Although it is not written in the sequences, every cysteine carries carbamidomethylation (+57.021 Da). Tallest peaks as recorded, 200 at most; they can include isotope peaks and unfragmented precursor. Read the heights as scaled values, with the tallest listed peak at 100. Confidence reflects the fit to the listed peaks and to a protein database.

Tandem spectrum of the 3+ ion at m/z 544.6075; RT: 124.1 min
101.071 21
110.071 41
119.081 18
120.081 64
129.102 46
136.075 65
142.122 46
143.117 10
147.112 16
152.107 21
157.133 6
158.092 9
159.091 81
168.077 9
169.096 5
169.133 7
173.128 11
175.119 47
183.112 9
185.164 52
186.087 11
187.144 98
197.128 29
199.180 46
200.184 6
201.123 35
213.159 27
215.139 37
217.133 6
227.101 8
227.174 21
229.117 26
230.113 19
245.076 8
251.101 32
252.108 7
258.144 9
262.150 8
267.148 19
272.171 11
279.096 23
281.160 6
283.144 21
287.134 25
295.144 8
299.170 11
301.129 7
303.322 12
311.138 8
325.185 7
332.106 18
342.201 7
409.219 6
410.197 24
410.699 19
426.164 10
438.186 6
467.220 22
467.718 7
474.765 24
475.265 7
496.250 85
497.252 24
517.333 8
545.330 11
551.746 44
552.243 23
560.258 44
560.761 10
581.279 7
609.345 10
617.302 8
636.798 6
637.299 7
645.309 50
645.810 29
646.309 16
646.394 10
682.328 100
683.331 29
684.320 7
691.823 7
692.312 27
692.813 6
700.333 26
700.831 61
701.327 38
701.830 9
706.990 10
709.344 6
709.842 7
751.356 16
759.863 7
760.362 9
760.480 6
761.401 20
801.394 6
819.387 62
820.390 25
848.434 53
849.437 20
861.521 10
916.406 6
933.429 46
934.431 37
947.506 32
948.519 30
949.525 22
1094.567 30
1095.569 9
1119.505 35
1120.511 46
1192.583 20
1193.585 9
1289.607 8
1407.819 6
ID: LTQGIWNHWSFSR (prob. 0.99)
Chemical formula: C76H106N22O19
Calculated mass: 1630.8005 Da
Explained intensity: 58%
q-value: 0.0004
Fragment ions:
682.328: y5
187.144: a2
496.250: y4
159.091: imm. W
120.081: imm. F
819.387: y6
700.831: y11-17^2+
645.309: y10^2+
175.119: y1
933.429: y7
1120.511: y8 M+1
560.258: y8^2+
551.746: y8-17^2+
110.071: imm. H
701.327: y11-17^2+ M+1
215.139: b2
934.431: y7 M+1
1119.505: y8
645.810: y10^2+ M+1
197.128: b2-18
683.331: y5 M+1
700.333: y11-18^2+
820.390: y6 M+1
287.134: TQG internal
497.252: y4 M+1
410.197: y6^2+
552.243: y8-17^2+ M+1
467.220: y7^2+
101.071: imm. Q
410.699: y6^2+ M+1
230.113: TQ internal
646.309: y10^2+ M+2
751.356: y12-17^2+
299.170: QGI internal
186.087: QG internal
560.761: y8^2+ M+1
158.092: y1-17
760.362: y12^2+ M+1
701.830: y11-17^2+ M+2
262.150: y2
1289.607: y10
301.129: WN internal
467.718: y7^2+ M+1
325.185: b3-18
759.863: y12^2+
709.842: y11^2+ M+1
637.299: y10-17^2+ M+1
252.108: NH internal
709.344: y11^2+
438.186: WNH internal
409.219: y3
916.406: y7-17
636.798: y10-17^2+

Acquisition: Protease for the digest: trypsin.